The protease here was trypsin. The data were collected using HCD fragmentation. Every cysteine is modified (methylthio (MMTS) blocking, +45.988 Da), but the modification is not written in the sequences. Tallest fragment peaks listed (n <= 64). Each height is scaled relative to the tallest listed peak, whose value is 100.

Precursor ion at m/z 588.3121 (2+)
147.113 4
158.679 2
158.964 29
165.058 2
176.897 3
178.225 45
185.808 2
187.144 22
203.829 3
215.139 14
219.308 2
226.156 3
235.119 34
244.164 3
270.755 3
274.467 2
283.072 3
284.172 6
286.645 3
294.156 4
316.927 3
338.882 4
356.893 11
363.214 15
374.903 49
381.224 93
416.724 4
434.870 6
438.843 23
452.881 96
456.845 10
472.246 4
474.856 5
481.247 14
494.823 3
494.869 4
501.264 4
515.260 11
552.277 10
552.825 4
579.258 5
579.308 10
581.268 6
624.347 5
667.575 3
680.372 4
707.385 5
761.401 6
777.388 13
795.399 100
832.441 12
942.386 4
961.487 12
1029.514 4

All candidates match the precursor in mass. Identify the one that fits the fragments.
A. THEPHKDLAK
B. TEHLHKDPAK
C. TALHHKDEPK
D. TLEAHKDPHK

The answer is D.

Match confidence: confident
Annotation: y1 (147.113), a2 (187.144), b2 (215.139), PH internal (235.119), y2 (284.172), y3-H2O (363.214), y3 (381.224), y7++ (416.724), y8-H2O++ (472.246), y8++ (481.247), b9++ (515.260), b5 (552.277), parent-H2O++ (579.308), y5 (624.347), b6 (680.372), y6 (761.401), b7-H2O (777.388), b7 (795.399), y7 (832.441), y8 (961.487), b9 (1029.514)